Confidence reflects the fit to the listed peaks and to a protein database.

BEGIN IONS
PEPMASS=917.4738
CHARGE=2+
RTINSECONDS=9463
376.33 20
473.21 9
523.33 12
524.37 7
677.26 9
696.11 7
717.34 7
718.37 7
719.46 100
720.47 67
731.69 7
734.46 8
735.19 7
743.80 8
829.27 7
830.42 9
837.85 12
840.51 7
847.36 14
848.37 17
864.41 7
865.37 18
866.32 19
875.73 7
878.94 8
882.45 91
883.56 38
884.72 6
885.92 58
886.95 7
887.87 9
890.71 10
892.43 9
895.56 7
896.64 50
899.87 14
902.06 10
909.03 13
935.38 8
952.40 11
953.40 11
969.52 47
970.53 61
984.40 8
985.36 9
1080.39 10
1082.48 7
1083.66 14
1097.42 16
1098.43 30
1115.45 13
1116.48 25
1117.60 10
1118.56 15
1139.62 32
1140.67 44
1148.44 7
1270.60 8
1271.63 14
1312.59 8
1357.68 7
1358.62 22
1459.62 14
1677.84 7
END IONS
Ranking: {"SGGFQSMGLSYPVFK[TMT6plex]": 0.99}
Modifications: a TMT 6/10/11-plex tag on K15
Elemental formula: C82[13C]4H129N18[15N]O23S
Precursor mass error: -0.2 ppm
Intensity explained: 43%
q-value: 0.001
Source protein: ATP-dependent RNA helicase DDX54 (DDX54, Q8TDD1)
Position in protein: 95-109
Taxon: Homo sapiens
Matched peaks:
mz,ion
376.33,y1+
523.33,y2+
719.46,y4+
882.45,y5+
969.52,y6+
1082.48,y7+
1139.62,y8+
1270.60,y9+
1357.68,y10+
865.37,b9+
952.40,b10+
1115.45,b11+
864.41,y5-H2O+
677.26,b7-H2O+
735.19,b8-NH3+
847.36,b9-H2O+
848.37,b9-NH3+
935.38,b10-NH3+
1097.42,b11-H2O+
1098.43,b11-NH3+
883.56,y5+ 13C

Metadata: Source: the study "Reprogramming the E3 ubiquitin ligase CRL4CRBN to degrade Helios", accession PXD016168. Sample organism: Homo sapiens. The sample: run type: fraction series; strain: Jurkat; material: cells; health: T-cell acute lymphoblastic leukemia cell line; time: 4 hours; tmt channels: vehicle (DMSO) x3, ALV1 1 µM, ALV2 1 µM; fraction: 6. Enzyme: trypsin. The instrument was Orbitrap Fusion Lumos, and the fragmentation method was CID. Low-resolution MS/MS; allow 0.5 m/z on fragment masses.